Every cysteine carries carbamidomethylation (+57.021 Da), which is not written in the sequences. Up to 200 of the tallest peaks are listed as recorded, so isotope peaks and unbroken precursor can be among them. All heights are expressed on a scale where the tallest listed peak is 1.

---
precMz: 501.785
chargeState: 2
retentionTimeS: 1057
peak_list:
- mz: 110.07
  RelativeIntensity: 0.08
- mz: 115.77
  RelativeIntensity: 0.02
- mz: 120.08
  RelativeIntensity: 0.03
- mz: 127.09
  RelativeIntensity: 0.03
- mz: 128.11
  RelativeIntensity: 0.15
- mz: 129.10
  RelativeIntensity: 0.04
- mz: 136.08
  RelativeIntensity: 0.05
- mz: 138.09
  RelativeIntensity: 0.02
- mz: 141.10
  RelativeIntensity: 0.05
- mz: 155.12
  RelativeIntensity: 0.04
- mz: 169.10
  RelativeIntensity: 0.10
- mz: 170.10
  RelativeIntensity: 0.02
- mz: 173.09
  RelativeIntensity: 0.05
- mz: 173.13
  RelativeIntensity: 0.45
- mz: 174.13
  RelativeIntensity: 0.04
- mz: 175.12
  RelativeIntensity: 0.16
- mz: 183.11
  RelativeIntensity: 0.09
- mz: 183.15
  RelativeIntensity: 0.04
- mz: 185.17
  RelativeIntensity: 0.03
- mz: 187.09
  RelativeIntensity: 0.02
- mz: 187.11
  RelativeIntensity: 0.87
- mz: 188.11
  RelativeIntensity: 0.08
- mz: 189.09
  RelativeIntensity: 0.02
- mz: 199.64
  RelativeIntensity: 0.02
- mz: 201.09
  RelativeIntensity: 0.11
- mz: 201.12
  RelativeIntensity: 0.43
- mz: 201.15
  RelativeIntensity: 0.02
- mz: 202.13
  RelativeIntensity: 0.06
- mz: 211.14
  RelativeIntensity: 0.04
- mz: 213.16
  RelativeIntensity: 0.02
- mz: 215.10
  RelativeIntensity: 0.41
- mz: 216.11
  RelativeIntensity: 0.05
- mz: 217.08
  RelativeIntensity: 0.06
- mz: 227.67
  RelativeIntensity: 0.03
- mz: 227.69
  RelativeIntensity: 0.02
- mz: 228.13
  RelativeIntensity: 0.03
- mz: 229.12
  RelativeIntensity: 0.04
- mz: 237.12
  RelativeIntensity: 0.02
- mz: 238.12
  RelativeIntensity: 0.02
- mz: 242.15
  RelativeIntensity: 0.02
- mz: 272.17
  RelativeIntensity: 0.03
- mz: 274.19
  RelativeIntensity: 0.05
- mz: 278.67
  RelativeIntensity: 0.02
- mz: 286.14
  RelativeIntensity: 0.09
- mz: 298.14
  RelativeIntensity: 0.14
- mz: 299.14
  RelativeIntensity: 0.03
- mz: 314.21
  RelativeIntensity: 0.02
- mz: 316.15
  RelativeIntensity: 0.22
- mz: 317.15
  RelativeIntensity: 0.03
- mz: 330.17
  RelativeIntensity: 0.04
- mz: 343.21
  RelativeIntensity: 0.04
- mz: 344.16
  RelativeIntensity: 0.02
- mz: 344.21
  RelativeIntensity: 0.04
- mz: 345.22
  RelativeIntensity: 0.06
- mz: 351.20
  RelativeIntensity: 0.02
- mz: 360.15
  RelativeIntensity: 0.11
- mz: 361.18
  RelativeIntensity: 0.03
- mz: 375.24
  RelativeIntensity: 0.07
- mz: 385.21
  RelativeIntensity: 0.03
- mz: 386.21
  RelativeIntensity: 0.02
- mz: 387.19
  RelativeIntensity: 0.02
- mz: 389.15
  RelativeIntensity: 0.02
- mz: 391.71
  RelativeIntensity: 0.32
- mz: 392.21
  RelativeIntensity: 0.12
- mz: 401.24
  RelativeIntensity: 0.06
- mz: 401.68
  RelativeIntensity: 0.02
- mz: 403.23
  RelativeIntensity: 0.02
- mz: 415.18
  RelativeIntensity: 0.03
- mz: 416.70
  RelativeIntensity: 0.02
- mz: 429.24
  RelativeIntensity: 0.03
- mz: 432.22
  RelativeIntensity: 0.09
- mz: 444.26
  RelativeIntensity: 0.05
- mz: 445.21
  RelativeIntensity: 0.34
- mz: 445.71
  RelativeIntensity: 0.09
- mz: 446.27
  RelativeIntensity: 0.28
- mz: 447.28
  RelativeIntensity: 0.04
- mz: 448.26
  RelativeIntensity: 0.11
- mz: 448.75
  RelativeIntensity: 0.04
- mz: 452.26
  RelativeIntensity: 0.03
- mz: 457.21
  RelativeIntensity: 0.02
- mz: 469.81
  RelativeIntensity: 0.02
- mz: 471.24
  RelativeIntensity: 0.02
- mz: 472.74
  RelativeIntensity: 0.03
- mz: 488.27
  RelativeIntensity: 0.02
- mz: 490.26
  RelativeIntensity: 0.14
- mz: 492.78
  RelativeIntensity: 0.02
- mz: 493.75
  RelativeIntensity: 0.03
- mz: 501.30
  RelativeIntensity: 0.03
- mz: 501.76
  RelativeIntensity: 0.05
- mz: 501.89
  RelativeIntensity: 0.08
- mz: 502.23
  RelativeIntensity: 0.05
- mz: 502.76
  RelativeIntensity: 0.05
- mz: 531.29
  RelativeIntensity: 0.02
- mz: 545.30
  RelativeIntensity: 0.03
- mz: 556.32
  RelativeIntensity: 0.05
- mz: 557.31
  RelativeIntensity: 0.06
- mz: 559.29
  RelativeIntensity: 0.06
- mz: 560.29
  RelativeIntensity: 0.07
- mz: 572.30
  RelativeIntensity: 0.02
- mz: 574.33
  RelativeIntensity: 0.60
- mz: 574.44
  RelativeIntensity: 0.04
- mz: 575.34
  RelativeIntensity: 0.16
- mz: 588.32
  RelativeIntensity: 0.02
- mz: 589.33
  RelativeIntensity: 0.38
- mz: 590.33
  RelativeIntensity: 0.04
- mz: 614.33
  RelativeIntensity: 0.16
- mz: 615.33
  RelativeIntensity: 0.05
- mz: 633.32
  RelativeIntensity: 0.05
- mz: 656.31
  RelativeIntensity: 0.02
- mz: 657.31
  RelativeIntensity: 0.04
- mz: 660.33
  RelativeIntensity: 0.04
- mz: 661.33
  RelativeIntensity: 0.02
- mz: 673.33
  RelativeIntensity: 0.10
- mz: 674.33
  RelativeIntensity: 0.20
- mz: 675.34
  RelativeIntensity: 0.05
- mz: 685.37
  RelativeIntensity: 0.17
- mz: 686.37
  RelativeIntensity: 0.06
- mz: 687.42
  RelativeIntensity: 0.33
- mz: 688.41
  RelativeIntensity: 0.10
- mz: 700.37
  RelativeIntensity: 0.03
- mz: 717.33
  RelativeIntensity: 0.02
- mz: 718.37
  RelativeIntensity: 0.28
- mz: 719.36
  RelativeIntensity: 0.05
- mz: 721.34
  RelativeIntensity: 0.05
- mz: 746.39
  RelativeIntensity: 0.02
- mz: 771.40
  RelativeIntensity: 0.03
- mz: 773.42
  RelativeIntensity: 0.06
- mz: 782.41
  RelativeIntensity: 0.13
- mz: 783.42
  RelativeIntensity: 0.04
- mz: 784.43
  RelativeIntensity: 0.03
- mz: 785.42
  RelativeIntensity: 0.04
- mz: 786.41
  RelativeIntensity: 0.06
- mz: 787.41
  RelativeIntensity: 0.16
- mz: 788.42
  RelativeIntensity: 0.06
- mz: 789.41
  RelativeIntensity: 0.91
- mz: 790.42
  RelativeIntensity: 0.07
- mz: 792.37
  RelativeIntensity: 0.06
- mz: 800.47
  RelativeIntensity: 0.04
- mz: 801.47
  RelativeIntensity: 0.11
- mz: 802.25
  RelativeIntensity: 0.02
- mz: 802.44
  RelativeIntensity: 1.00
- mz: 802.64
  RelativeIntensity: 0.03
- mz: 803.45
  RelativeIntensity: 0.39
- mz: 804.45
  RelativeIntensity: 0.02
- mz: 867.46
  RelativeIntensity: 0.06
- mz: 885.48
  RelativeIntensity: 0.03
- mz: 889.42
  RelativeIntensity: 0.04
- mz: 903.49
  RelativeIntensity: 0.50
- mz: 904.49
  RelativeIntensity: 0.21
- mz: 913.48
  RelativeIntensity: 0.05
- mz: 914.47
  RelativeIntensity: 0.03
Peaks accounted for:
173.13 a2
174.13 a2 M+1
175.12 y1
183.11 b2-H2O
201.12 b2
202.13 b2 M+1
274.19 y2
278.67 y5-H2O++
298.14 b3-H2O
299.14 b3-H2O M+1
316.15 b3
317.15 b3 M+1
330.17 int TDI
344.21 y6++
345.22 y3
401.24 a4
429.24 b4
446.27 y4
447.28 y4 M+1
492.78 p-H2O++
556.32 y5-H2O
557.31 y5-NH3
574.33 y5
575.34 y5 M+1
687.42 y6
785.42 y7-NH3
802.44 y7
803.45 y7 M+1
804.45 y7 M+2
885.48 y8-H2O
903.49 y8
904.49 y8 M+1
Match: VTDIQTAVR
Est. probability: 0.99
Other candidates: none in contention
Mods: none; Formula: C42H75N13O15; Theoretical neutral mass: 1001.5506 Da; Intensity explained: 38%; Backbone bonds with an ion: 8 of 8; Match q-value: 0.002; From protein: Prosaposin (PSAP, P07602); Species: Homo sapiens; Precursor neutral mass: 1001.555 Da; Order not shown by the fragments: none

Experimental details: The sample derives from Homo sapiens. Proteomic analysis of colon biopsy tissue from ulcerative colitis patients, comparing responders and non-responders to infliximab, and severe versus mild disease without infliximab history. The aim is to identify candidate drug targets and predictors of non-response to infliximab. Sample conditions: material: colon biopsy tissue; clinical group: severe ulcerative colitis; treatment: none (no infliximab history). For digestion, trypsin was used. Mass spectrometer Orbitrap Exploris 480, fragmentation HCD.